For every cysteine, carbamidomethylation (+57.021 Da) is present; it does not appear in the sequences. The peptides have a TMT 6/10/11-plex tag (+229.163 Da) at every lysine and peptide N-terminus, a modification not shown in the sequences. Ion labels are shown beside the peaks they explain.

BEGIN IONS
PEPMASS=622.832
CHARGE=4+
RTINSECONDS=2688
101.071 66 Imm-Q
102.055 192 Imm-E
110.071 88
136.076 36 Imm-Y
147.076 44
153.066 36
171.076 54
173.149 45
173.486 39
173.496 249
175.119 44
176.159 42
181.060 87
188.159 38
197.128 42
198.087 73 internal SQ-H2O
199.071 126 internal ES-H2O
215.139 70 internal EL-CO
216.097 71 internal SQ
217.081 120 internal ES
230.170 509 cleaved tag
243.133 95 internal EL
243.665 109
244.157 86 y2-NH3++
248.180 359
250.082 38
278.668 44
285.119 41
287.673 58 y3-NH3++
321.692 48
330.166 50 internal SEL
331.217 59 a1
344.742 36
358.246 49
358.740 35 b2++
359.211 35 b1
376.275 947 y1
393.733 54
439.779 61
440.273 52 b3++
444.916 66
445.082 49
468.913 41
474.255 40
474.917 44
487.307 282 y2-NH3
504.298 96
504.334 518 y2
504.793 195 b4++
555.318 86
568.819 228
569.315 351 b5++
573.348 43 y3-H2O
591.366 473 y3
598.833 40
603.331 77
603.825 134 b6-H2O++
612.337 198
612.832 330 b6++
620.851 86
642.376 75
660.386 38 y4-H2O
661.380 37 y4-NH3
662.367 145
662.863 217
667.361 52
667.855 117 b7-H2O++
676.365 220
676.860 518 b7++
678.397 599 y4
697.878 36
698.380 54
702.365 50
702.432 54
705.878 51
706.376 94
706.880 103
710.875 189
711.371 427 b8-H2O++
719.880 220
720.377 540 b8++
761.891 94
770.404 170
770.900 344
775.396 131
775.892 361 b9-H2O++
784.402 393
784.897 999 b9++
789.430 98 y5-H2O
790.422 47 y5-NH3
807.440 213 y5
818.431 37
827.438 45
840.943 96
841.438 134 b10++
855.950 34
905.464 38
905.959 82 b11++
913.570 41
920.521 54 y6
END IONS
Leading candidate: Q[Deamidated]KYEESQSELESSQK [fairly high, 85%]; alternatively QKYEESQ[Deamidated]SELESSQK [very low, 10%]
Modifications: deamidation on Q1
Molecular formula: C98[13C]12H177N22[15N]3O39
Theoretical neutral mass: 2487.2949 Da
Explained intensity: 62%
Backbone bonds with an ion: 14 of 14

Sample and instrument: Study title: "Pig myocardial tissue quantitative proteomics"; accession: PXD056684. The biological source of the sample is Sus scrofa domesticus. The sample: strain: Large White; material: myocardial tissue. Enzymatic digestion was performed using trypsin. Spectra from Orbitrap Fusion, fragmentation method HCD.